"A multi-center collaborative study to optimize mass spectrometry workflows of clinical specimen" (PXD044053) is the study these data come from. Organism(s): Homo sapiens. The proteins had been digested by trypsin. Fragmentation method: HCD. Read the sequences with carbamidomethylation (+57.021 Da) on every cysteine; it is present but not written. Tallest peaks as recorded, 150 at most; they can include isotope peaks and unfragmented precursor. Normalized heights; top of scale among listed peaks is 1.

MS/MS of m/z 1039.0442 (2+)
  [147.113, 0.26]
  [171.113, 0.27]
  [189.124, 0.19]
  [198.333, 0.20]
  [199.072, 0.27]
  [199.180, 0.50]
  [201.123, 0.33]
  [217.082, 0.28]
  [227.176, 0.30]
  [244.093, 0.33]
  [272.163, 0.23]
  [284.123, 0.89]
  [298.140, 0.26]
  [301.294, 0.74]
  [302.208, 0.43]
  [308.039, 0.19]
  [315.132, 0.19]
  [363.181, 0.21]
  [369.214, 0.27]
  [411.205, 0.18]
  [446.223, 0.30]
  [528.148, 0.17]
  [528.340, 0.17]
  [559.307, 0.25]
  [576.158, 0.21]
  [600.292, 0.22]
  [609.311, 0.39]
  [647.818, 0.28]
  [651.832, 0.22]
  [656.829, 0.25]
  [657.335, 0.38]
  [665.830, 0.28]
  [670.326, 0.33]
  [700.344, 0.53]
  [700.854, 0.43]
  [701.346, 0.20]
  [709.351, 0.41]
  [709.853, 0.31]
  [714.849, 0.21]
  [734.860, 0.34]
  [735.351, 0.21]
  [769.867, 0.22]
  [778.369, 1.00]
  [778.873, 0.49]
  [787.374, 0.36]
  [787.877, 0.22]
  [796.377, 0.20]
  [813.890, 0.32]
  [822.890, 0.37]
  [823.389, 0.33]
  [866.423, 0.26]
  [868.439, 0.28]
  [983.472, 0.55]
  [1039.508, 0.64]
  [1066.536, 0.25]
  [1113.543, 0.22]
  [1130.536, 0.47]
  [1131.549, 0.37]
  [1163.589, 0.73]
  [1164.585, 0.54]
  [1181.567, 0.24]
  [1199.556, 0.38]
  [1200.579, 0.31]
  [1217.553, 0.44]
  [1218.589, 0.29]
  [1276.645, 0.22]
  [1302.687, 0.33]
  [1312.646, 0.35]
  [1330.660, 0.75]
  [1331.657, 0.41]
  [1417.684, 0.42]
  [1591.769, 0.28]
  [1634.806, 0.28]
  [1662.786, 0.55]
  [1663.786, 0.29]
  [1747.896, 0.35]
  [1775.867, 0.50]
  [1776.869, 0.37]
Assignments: 171.113: y2-H2O; 189.124: y2; 199.072: b2-H2O; 199.180: int LI-CO; 201.123: int SL; 217.082: b2; 227.176: int LI; 298.140: b3-H2O; 302.208: y3; 600.292: b11-H2O^2; 656.829: b12-H2O^2; 657.335: b12-H2O^2 M+1; 665.830: b12^2; 700.344: b13-H2O^2; 709.351: b13^2; 709.853: b13^2 M+1; 787.374: b15-H2O^2; 787.877: b15-H2O^2 M+1; 796.377: b15^2; 822.890: b16-H2O^2; 823.389: b16-H2O^2 M+1; 868.439: b8; 983.472: b9; 1130.536: b10; 1131.549: b10 M+1; 1199.556: b11-H2O; 1217.553: b11; 1312.646: b12-H2O; 1330.660: b12; 1331.657: b12 M+1; 1417.684: b13; 1591.769: b15; 1662.786: b16; 1663.786: b16 M+1; 1775.867: b17; 1776.869: b17 M+1
Interpretation: ESVGPLREDFSLSSSALIGL
Conf.: 99%
Competing matches: n/a
Bond coverage: 11 of 19 | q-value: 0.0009 | Source protein: Amyloid beta precursor like protein 2 (APLP2, Q06481) | Protein positions: 679-698 | Taxon: Homo sapiens | Neutral mass: 2076.074 Da